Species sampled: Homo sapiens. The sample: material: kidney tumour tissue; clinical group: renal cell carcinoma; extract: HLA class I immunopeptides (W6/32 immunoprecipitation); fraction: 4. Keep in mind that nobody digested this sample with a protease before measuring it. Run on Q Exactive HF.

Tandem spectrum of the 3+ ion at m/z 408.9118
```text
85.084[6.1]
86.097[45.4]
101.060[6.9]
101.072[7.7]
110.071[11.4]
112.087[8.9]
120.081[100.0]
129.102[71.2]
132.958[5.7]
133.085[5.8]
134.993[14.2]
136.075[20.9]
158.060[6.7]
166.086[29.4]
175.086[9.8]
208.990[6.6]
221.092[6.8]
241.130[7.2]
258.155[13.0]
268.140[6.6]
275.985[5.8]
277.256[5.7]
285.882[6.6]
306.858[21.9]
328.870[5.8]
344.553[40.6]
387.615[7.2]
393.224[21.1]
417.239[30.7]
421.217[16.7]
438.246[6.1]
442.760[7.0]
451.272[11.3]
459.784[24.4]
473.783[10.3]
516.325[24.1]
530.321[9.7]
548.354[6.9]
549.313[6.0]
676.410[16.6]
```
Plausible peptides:
* RTYKQRLLF	firm
Formula: C57H93N17O13
Calculated monoisotopic mass: 1223.7139 Da
Precursor mass error: -0.2 ppm
Cleavages seen: 7 of 8
Organism: Homo sapiens
Order not shown by the fragments: R1-T2
Interpreted peaks: 120.081 -> immonium F, 86.097 -> immonium L/I, 417.239 -> b6^2, 166.086 -> y1, 393.224 -> a3, 136.075 -> immonium Y, 421.217 -> b3, 676.410 -> y5, 258.155 -> b2, 473.783 -> b7^2, 530.321 -> b8^2, 112.087 -> immonium R-17, 101.072 -> immonium Q, 241.130 -> b2-17, 548.354 -> y4, 549.313 -> b4